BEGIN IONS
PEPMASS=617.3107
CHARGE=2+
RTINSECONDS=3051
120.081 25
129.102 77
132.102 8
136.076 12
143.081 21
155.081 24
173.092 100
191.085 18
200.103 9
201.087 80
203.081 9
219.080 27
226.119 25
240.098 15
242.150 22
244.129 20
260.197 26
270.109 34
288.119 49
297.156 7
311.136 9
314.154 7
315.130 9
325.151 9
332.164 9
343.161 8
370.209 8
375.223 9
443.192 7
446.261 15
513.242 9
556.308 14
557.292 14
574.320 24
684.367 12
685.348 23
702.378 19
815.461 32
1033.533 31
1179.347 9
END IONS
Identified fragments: 132.102: y1, 173.092: a2, 191.085: int. SM-CO, 200.103: int. QA, 201.087: b2, 219.080: int. SM, 242.150: int. LQ, 244.129: int. DK, 260.197: y2, 270.109: b3-H2O, 288.119: b3, 314.154: int. SML-H2O, 315.130: int. QAD, 332.164: int. SML, 370.209: int. LQQ, 375.223: y3, 446.261: y4, 556.308: y5-H2O, 557.292: y5-NH3, 574.320: y5, 684.367: y6-H2O, 685.348: y6-NH3, 702.378: y6, 815.461: y7, 1033.533: y9
Sequence: AESMLQQADKL
Estimated probability: 99%
Modified residues: none; Calculated mass: 1232.6071 Da; Error: -0.2 ppm; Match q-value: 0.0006; Source protein: Plastin-3 (PLS3, P13797); Protein's organism: Homo sapiens; Measured neutral mass: 1232.607 Da; Stretches of unproven order: A1-E2

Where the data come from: In terms of species, the sample is from Homo sapiens. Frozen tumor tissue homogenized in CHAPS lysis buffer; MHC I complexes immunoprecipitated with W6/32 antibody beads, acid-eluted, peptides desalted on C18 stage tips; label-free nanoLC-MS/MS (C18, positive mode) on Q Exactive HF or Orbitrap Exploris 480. No protease digestion was performed before the peptides were measured.